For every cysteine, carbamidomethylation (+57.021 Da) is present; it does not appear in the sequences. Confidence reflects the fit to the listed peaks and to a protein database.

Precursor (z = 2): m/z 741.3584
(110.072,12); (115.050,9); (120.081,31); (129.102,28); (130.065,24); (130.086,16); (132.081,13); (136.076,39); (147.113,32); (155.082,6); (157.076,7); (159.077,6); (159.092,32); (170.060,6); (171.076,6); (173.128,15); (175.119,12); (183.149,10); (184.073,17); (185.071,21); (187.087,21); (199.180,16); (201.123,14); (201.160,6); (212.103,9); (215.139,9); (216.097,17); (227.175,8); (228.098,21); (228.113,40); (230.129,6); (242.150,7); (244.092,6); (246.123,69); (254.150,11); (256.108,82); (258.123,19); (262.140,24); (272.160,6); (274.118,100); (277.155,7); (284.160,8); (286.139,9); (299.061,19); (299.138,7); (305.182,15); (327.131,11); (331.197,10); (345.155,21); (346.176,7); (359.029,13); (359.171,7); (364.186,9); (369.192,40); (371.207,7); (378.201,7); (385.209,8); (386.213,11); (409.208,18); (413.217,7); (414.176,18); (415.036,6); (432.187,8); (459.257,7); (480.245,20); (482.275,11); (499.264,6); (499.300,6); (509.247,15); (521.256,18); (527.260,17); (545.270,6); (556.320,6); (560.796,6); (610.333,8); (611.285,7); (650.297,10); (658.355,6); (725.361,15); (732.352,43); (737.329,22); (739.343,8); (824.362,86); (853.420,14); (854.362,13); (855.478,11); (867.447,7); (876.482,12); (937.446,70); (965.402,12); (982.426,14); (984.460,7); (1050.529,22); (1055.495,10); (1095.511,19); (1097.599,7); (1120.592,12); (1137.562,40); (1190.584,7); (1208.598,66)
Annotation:
274.12 → b2
824.36 → y8
256.11 → b2-H2O
937.45 → y9
246.12 → a2
1208.60 → y12
732.35 → parent-H2O^2+
1137.56 → y11
159.09 → imm(W)
147.11 → y1
129.10 → y1-H2O
1050.53 → y10
737.33 → y7
345.16 → b3
258.12 → WA internal
414.18 → b4-H2O
521.26 → y5
527.26 → b5-H2O
130.09 → y1-NH3
199.18 → LL-CO internal
305.18 → y3
201.12 → y2-NH3
254.15 → ASL-H2O internal
650.30 → y6
227.18 → LL internal
432.19 → b4
1190.58 → y12-H2O
230.13 → WA-CO internal
272.16 → ASL internal
159.08 → AS internal
658.36 → b6
545.27 → b5
Proposed sequence: SWASLLSSESESAK
Probability: 0.99
Mods: none | Molecular formula: C63H100N16O25 | Calculated mass: 1480.7046 Da | Share of listed intensity explained: 52% | Bond coverage: 10 of 13 | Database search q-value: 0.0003 | Protein match: WD40 repeat protein (A0A0F7SJH3) | Position in protein: 264-277 | Species: Phaffia rhodozyma | Order not shown by the fragments: S1-W2, S10-E11, S12-A13

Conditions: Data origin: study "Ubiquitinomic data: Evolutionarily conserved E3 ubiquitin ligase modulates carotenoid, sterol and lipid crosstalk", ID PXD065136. The sample under study is from Phaffia rhodozyma. Sample details: strain: CBS 6938; material: cells; time: 12 h culture; extract: K-ε-GG ubiquitin remnant peptide enrichment. Digestion was done with trypsin. Spectra were recorded on Q Exactive HF-X using HCD fragmentation.